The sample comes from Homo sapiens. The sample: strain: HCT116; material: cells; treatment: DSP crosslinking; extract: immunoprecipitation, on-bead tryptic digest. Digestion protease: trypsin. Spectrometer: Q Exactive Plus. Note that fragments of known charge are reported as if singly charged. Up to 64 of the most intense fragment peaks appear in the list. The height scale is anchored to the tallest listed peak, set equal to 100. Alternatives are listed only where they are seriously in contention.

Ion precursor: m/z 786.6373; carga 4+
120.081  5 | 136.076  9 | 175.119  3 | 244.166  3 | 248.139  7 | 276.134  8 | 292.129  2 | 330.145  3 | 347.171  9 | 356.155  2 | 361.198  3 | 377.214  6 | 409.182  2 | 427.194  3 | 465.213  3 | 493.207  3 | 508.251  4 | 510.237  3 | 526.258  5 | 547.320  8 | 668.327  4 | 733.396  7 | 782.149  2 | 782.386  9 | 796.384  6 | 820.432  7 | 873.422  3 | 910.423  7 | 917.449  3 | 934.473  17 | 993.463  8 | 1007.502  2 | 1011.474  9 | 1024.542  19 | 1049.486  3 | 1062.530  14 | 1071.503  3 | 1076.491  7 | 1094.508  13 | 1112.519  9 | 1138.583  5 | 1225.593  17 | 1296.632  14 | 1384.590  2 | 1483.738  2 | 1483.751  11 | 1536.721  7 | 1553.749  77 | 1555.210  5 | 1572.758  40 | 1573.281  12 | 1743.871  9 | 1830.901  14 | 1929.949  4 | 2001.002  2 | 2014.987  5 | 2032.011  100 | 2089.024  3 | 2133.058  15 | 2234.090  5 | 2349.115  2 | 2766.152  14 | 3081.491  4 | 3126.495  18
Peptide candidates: {"RPNWNQNTTPEELKQAEKDNFLEWR": "high, 90%"}
Molecular formula: C138H207N41O44
Error: -0.6 ppm
Explained intensity: 31%
Cleavages seen: 7 of 24
Taxon: Homo sapiens
Annotation:
120.081  5 <imm F> | 136.076  9 <?> | 175.119  3 <y1> | 244.166  3 <?> | 248.139  7 <?> | 276.134  8 <?> | 292.129  2 <?> | 330.145  3 <?> | 347.171  9 <?> | 356.155  2 <?> | 361.198  3 <y2> | 377.214  6 <?> | 409.182  2 <?> | 427.194  3 <?> | 465.213  3 <?> | 493.207  3 <?> | 508.251  4 <?> | 510.237  3 <?> | 526.258  5 <?> | 547.320  8 <?> | 668.327  4 <b5> | 733.396  7 <?> | 782.149  2 <?> | 782.386  9 <?> | 796.384  6 <b6> | 820.432  7 <?> | 873.422  3 <?> | 910.423  7 <b7> | 917.449  3 <?> | 934.473  17 <?> | 993.463  8 <b8-H2O> | 1007.502  2 <y16-H2O++> | 1011.474  9 <b8> | 1024.542  19 <?> | 1049.486  3 <?> | 1062.530  14 <?> | 1071.503  3 <?> | 1076.491  7 <?> | 1094.508  13 <b9-H2O> | 1112.519  9 <b9> | 1138.583  5 <?> | 1225.593  17 <?> | 1296.632  14 <?> | 1384.590  2 <?> | 1483.738  2 <?> | 1483.751  11 <?> | 1536.721  7 <?> | 1553.749  77 <?> | 1555.210  5 <?> | 1572.758  40 <?> | 1573.281  12 <?> | 1743.871  9 <?> | 1830.901  14 <?> | 1929.949  4 <?> | 2001.002  2 <?> | 2014.987  5 <y16-NH3> | 2032.011  100 <y16> | 2089.024  3 <?> | 2133.058  15 <y17> | 2234.090  5 <y18> | 2349.115  2 <?> | 2766.152  14 <?> | 3081.491  4 <?> | 3126.495  18 <?>